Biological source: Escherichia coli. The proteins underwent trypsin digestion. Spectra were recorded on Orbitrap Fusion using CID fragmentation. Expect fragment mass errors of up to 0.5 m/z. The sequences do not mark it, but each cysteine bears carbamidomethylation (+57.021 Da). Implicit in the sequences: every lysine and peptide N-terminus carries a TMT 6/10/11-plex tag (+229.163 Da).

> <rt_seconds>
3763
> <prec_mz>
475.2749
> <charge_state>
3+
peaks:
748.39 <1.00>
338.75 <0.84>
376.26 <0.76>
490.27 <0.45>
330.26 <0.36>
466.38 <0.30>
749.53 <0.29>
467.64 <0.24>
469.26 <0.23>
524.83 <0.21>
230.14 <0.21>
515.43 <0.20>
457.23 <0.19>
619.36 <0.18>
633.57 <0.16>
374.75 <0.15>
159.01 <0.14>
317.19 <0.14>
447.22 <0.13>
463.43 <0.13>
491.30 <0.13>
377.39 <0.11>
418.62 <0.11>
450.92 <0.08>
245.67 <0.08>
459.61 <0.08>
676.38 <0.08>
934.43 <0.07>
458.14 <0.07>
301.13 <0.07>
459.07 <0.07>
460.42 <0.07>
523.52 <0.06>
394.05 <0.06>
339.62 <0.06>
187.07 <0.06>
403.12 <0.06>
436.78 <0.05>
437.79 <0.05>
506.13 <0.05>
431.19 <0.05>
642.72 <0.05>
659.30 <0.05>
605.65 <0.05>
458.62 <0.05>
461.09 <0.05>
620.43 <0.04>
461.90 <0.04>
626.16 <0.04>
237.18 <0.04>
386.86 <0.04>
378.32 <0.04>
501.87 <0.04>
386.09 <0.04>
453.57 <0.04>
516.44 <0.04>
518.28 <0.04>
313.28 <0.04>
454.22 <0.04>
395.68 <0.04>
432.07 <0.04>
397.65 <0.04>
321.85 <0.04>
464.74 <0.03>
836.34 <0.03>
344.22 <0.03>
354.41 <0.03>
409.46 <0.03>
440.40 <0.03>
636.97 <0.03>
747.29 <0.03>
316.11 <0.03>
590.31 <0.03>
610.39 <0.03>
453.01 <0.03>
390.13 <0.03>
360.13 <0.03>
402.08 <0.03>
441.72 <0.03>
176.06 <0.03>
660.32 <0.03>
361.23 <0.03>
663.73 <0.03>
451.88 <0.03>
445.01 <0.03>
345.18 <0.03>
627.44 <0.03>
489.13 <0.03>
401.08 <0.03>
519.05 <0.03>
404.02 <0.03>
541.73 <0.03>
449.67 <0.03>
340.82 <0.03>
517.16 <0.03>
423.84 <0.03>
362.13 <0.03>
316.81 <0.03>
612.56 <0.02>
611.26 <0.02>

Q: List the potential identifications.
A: FELEWNK (secure)

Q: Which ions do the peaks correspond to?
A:
159.01	immonium W
338.75	y3 2+
374.75	b4 2+
376.26	y1
377.39	y1 isotope
450.92	y5-H2O 2+
467.64	b5 2+
469.26	p-H2O 3+
490.27	y2
491.30	y2 isotope
515.43	y6-H2O 2+
619.36	b3
620.43	b3 isotope
676.38	y3
748.39	b4
749.53	b4 isotope
934.43	b5

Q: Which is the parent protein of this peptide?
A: Phenylalanine--tRNA ligase beta subunit (pheT, Q8XE32), residues 682 to 688.